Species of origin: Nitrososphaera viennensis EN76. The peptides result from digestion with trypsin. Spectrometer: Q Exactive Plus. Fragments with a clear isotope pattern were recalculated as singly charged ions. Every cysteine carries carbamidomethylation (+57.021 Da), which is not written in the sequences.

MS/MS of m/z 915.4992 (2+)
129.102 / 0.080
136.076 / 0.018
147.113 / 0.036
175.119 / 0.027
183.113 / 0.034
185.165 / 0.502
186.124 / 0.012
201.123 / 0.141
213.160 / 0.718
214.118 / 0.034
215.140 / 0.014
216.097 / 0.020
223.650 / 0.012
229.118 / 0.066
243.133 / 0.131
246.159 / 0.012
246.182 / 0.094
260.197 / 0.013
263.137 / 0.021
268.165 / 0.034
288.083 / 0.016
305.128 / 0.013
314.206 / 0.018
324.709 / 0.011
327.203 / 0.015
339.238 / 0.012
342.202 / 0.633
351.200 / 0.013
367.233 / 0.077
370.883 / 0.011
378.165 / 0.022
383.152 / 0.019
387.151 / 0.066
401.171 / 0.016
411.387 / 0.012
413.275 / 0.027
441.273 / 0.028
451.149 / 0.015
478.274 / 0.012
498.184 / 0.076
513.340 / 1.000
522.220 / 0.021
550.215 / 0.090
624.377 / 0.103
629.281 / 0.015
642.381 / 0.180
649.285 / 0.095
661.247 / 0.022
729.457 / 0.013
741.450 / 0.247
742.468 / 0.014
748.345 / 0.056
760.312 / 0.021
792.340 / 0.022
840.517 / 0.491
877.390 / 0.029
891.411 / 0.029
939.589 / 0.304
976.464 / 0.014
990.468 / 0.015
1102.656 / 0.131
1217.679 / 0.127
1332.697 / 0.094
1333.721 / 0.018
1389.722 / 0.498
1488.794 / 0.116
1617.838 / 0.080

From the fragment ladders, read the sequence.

The precursor is at m/z 915.4992, its charge is 2+, and its neutral mass is 1828.984 Da.

y ladder from the C-terminus, baseline water + proton = 19.018:
y1 147.113: +128.095 = K
y2 246.182: +99.069 = V
y(n) 513.340: +267.158 = residues not identified by this step
y(n) 642.381: +129.041 = E
y(n) 741.450: +99.069 = V
y(n) 840.517: +99.067 = V
y(n) 939.589: +99.072 = V
y(n) 1102.656: +163.067 = Y
y(n) 1217.679: +115.023 = D
y(n) 1332.697: +115.018 = D
y(n) 1389.722: +57.025 = G
y(n) 1488.794: +99.072 = V
y(n) 1617.838: +129.044 = E
Intact peptide (MH+) less the final y ion: 212.15 = maybe L/I + V; order not shown

Reading the b ions from the N-terminus, with a proton (1.007) as the start:
b2 213.160: +212.153 = maybe L/I + V; order not shown
b3 342.202: +129.042 = E
b4 441.273: +99.071 = V
b(n) 891.411: +450.138 = residues not identified by this step
b(n) 990.468: +99.057 = V

Together the steps give {212.153}EVGDDYVVVE{267.158}VK, with each open stretch written as its mass.

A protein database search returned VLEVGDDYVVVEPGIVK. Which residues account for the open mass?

212.153 Da is VL, whose residues add up to 212.152.
267.158 Da is PGI, whose residues add up to 267.158.
The peptide's calculated mass is 1828.982 Da.

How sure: 0.99
Marked peaks: y1 (147.11), y2 (246.18), y5 (513.34), y6 (642.38), y7 (741.45), y8 (840.52), y9 (939.59), y10 (1102.66), y11 (1217.68), y12 (1332.70), y13 (1389.72), y14 (1488.79), y15 (1617.84), b2 (213.16), b3 (342.20), b4 (441.27), b8 (891.41), b9 (990.47), y1-18 (129.10), y6-18 (624.38), a2 (185.17), a3 (314.21), a4 (413.28), internal EV-28 (201.12), internal LE-28 (215.14), internal EV (229.12), internal LE (243.13), internal YV (263.14), internal PGI (268.17), internal GDD (288.08), internal PGIV (367.23), internal DYV (378.17), internal VGDD (387.15), internal GDDY (451.15), imm. Y (136.08)